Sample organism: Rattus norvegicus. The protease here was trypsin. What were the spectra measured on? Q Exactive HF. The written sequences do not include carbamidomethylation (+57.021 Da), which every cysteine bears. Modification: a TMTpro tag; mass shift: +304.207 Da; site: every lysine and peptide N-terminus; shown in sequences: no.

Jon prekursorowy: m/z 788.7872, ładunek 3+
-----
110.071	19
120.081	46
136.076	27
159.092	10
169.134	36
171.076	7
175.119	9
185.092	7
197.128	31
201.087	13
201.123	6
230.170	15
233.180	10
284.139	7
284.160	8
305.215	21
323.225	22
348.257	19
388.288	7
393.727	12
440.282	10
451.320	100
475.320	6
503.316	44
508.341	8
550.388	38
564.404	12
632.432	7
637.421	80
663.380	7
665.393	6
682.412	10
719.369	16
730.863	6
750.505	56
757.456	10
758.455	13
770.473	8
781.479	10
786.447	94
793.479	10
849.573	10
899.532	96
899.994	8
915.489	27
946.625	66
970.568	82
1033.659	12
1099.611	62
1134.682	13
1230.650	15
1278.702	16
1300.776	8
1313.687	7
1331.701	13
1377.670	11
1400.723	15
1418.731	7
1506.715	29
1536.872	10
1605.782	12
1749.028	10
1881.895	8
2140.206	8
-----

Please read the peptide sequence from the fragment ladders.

The neutral mass calculated from the precursor m/z 788.7872 and charge 3+ is 2363.340 Da.

With water plus a proton (19.018) as the starting point, the y ladder from the C-terminus reads:
y1 451.320: +432.302 = K(+304.21)
y2 550.388: +99.068 = V
y3 637.421: +87.033 = S
y4 750.505: +113.084 = L/I
y5 849.573: +99.068 = V
y6 946.625: +97.052 = P
y7 1033.659: +87.034 = S
Gap from the last y ion to MH+: 1330.69 = a gap, left open

The b ions, taken from the N-terminus, build up from a proton (1.007):
b2 503.316: +502.309 = a gap, perhaps P + T, after taking off the terminal +304.21
b4 786.447: +283.131 = a gap, perhaps P + W
b5 899.532: +113.085 = L/I
b6 970.568: +71.036 = A
b7 1099.611: +129.043 = E
b8 1230.650: +131.039 = M
b9 1331.701: +101.051 = T
b10 1418.731: +87.030 = S

Reading, N- to C-terminus: {502.309}{283.131}LAEMTSPVLSVK (unresolved stretches are given as masses). Leu and Ile weigh the same, so both are written L.

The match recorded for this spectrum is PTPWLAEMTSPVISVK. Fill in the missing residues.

- [+304.2071]-PT: calculated 502.308, observed 502.309
- PW: calculated 283.132, observed 283.131
Its calculated mass is 2363.342 Da, and the precursor gives 2363.340.

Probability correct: 99%
Explained peaks:
y1	451.320
y2	550.388
y3	637.421
y4	750.505
y5	849.573
y6	946.625
y7	1033.659
b2	503.316
b4	786.447
b5	899.532
b6	970.568
b7	1099.611
b8	1230.650
b9	1331.701
b10	1418.731
b9-H2O	1313.687
b10-H2O	1400.723
a2	475.320
a4	758.455
PV-CO internal	169.134
SP internal	185.092
PV internal	197.128
AE internal	201.087
IS internal	201.123
PW internal	284.139
SPV internal	284.160
immonium W	159.092
whole tag	305.215